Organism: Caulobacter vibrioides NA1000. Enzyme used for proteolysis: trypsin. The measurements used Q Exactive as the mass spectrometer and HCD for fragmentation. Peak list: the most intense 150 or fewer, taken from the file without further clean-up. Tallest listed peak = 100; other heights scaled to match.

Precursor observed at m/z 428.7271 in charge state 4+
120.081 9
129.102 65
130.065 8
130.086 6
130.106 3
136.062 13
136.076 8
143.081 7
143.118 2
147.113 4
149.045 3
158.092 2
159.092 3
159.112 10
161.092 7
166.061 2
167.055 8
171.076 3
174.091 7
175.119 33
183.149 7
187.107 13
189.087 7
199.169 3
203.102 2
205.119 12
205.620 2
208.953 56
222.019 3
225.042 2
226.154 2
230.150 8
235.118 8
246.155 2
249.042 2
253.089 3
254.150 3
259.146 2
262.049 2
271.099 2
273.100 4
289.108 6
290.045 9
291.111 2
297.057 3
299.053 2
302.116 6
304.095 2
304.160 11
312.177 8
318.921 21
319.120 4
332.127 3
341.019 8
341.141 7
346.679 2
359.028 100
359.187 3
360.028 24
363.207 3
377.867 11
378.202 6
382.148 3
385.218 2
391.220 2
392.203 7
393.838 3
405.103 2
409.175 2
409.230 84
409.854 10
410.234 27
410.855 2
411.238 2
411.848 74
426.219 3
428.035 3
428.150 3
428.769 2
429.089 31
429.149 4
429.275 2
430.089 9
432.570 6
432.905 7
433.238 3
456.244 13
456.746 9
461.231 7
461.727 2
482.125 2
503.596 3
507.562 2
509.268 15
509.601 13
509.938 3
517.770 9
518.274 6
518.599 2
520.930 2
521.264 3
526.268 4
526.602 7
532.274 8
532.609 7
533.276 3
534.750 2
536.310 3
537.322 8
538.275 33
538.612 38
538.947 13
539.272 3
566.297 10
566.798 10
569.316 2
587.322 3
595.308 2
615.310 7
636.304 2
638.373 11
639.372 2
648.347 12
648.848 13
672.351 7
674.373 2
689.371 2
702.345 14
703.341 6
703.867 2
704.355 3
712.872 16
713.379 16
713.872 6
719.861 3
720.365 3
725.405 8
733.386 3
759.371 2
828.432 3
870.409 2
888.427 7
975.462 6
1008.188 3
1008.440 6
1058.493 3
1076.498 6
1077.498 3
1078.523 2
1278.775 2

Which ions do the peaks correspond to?
175.119  y1
312.177  y2
409.230  y3
205.119  y3++
537.322  y4
638.373  y5
725.405  y6
363.207  y6++
456.244  y7++
648.347  y10++
432.570  y10+++
712.872  y11++
509.268  y12+++
538.275  y13+++
187.107  b2
158.092  y1-NH3
391.220  y3-H2O
392.203  y3-NH3
703.867  y11-H2O++
704.355  y11-NH3++
159.112  a2
385.218  internal-LRD
159.092  imm. W
205.620  y3++ isotope
410.234  y3 isotope
411.238  y3 2nd isotope
432.905  y10+++ isotope
433.238  y10+++ 2nd isotope
456.746  y7++ isotope
509.601  y12+++ isotope
509.938  y12+++ 2nd isotope
538.612  y13+++ isotope
538.947  y13+++ 2nd isotope
639.372  y5 isotope
648.848  y10++ isotope
713.379  y11++ isotope

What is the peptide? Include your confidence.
{"VSTELRDWSTKPHR": 0.99}

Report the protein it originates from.
Lipoprotein (CCNA_03167, A0A0H3CCJ3), residues 183 to 196.

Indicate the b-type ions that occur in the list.
b2.